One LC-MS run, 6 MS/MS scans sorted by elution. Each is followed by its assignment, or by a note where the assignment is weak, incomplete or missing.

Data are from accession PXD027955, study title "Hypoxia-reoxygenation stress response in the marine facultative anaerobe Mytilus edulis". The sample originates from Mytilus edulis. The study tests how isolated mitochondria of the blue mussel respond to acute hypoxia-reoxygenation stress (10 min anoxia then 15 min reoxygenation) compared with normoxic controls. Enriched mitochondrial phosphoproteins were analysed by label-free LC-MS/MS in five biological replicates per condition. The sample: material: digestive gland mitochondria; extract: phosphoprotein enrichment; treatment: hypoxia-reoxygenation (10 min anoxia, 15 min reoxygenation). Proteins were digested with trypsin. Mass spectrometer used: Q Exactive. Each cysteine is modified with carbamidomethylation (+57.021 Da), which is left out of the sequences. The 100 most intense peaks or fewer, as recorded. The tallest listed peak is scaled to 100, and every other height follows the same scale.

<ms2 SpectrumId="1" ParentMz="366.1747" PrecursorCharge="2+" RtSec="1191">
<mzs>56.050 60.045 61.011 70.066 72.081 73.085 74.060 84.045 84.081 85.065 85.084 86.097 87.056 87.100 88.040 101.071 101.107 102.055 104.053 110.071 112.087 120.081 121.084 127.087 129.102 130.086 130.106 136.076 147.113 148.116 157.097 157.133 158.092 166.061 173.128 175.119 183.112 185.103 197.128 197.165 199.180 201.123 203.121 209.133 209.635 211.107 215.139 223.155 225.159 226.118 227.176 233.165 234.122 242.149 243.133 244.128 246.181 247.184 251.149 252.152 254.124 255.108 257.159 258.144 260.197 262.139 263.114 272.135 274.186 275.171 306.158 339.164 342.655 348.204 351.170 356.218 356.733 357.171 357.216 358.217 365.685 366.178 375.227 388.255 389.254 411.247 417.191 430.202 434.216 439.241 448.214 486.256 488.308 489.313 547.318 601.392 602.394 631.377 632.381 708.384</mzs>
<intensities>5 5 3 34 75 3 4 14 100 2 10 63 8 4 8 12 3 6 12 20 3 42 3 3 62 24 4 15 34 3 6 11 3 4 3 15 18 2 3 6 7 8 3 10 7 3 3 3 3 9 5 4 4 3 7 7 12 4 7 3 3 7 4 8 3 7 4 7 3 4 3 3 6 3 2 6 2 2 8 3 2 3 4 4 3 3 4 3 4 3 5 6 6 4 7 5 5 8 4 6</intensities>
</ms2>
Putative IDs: none found

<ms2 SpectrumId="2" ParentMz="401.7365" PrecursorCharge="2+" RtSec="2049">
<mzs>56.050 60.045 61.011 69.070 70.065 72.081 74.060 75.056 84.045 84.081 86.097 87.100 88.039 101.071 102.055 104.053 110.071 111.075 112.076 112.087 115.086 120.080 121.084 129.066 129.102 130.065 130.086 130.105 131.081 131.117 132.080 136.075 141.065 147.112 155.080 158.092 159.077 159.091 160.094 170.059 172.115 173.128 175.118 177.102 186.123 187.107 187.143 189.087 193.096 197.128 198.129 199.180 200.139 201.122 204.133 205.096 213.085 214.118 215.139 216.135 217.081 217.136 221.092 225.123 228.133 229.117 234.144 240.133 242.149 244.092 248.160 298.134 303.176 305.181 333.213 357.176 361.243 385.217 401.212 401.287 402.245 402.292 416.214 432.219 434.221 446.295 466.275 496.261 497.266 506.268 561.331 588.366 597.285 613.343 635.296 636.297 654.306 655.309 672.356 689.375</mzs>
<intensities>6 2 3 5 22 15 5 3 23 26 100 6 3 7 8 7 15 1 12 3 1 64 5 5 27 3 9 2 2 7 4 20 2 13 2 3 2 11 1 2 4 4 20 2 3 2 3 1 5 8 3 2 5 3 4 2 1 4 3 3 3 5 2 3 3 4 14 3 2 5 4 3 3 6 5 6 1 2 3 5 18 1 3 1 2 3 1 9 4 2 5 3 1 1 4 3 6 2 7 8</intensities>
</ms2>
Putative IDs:
  IQDIVSK (probable, 85%)
Error: -1.5 ppm; Share of listed intensity explained: 41%
Assigned peaks: 60.045 imm(S), 72.081 imm(V), 84.045 imm(Q-NH3), 84.081 imm(K-NH3), 86.097 imm(L/I), 87.100 imm(L/I) iso1, 88.039 imm(D), 101.071 imm(Q), 129.102 y1-H2O, 130.086 y1-NH3, 130.105 y1-H2O iso1, 147.112 y1, 215.139 y4-NH3 2+, 216.135 y2-H2O, 225.123 b2-NH3, 234.144 y2, 242.149 b2, 333.213 y3, 357.176 b3, 446.295 y4, 672.356 y6-NH3, 689.375 y6

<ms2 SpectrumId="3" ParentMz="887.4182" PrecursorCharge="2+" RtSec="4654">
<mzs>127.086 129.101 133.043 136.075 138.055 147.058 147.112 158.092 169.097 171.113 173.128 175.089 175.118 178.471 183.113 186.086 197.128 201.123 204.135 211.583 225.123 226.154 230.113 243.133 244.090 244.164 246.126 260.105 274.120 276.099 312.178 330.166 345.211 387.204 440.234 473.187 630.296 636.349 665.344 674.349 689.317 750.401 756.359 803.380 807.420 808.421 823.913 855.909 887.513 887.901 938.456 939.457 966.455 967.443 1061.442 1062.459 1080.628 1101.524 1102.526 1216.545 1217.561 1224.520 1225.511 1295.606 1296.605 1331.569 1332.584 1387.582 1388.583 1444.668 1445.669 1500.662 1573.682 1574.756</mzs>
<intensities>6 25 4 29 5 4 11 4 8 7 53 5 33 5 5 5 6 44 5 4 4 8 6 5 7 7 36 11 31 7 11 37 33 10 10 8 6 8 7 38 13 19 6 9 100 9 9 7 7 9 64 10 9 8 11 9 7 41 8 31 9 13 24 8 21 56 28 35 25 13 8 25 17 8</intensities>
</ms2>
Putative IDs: not identified

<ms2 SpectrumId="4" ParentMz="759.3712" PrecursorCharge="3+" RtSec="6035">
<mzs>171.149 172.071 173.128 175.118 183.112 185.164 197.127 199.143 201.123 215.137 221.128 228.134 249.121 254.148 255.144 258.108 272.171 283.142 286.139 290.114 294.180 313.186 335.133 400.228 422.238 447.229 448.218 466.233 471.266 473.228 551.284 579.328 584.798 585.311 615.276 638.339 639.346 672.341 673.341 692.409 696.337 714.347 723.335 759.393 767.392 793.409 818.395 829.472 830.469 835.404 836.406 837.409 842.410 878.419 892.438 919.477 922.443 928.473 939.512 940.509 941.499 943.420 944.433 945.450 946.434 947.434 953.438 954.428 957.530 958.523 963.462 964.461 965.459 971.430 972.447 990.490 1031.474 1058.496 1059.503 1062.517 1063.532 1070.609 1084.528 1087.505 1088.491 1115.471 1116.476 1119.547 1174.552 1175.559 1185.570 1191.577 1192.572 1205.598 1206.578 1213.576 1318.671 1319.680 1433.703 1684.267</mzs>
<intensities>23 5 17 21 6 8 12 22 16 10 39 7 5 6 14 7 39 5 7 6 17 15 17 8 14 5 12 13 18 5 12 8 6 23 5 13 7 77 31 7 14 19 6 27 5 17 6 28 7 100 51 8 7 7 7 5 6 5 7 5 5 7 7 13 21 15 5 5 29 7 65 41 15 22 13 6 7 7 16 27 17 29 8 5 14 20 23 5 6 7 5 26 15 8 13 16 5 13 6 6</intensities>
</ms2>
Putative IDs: unassigned

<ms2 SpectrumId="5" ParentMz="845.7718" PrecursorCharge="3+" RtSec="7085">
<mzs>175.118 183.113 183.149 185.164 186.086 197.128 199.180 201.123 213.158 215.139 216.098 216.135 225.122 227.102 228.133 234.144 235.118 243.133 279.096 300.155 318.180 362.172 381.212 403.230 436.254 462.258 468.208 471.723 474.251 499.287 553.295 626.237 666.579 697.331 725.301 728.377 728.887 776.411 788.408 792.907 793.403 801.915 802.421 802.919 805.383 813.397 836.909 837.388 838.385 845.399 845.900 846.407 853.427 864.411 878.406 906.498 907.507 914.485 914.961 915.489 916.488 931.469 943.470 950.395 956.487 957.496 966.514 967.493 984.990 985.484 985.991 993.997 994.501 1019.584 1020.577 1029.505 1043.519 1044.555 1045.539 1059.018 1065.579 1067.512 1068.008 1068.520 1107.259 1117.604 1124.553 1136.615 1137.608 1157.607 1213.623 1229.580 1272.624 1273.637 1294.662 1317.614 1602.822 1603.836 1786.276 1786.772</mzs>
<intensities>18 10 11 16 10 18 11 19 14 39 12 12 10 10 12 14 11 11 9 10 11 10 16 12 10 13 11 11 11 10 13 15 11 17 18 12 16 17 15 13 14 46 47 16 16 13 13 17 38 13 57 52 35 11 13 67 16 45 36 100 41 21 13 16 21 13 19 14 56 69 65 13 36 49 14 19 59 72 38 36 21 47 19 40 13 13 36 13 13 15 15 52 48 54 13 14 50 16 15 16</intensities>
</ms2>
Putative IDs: unidentified

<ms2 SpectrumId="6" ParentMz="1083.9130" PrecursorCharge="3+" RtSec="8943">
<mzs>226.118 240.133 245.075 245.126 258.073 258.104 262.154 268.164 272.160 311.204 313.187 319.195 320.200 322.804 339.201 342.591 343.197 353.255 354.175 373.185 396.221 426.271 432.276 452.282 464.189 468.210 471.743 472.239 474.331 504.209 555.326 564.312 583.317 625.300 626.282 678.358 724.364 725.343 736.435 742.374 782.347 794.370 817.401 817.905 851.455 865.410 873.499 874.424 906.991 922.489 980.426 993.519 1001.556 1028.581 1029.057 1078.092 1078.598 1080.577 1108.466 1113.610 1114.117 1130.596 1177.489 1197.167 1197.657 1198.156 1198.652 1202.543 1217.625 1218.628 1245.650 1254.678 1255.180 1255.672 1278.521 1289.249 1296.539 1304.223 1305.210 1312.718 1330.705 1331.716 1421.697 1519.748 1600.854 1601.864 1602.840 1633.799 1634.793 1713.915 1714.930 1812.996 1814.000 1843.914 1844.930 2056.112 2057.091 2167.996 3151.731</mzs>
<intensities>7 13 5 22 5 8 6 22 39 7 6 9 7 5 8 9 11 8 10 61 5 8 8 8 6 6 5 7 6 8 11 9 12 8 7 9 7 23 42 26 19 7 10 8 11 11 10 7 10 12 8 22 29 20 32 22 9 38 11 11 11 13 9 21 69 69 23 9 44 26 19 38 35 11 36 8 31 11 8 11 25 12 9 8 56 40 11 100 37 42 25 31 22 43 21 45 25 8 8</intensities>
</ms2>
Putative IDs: unassigned
Some peaks fit a peptide that may have been co-isolated: SALAEGNVNPAAVGGVVIGNVLHSAVDTIYIAR, 3+, precursor 1083.25. Ions: 272.160 b3, 343.197 b4, 472.239 b5, 736.435 y6, 742.374 b8